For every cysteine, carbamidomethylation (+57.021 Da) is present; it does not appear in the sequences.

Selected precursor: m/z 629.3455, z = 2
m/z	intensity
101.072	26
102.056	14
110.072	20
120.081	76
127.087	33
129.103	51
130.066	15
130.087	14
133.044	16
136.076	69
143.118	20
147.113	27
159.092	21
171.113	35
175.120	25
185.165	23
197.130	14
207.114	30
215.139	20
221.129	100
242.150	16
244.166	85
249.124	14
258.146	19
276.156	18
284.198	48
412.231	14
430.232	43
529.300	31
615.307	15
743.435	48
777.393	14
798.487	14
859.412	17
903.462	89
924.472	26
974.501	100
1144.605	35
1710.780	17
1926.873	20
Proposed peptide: LGLACTLVGEPK 99%
Mods: only the fixed ones | Calculated mass: 1256.6799 Da | Precursor error: -2.7 ppm | Explained intensity: 53% | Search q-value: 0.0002 | Residues the ladder does not order: T6-L7, G9-E10
Assigned peaks:
m/z 147.113: y1
m/z 244.166: y2
m/z 430.232: y4
m/z 529.300: y5
m/z 743.435: y7
m/z 903.462: y8
m/z 974.501: y9
m/z 1144.605: y11
m/z 171.113: b2
m/z 284.198: b3
m/z 129.103: y1-H2O
m/z 130.087: y1-NH3
m/z 143.118: a2
m/z 197.130: internal TL-H2O
m/z 215.139: internal TL
m/z 242.150: internal GLA
m/z 102.056: E immonium
m/z 133.044: C(cam) immonium

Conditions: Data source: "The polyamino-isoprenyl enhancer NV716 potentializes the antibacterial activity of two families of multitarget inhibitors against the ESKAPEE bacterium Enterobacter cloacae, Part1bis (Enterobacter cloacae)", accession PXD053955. Organism of origin: Enterobacter cloacae. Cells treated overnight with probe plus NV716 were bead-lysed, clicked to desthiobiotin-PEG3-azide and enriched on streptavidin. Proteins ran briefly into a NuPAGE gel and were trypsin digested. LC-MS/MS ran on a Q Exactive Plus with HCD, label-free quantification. Recorded for this sample: strain: ATCC 23355; material: cell lysate; extract: streptavidin enrichment of click-labelled proteins. Enzyme used for proteolysis: trypsin. Mass spectrometer: Q Exactive Plus. Peaks come from MaxQuant's processed lists, in which most multiply charged fragments are given as 1+.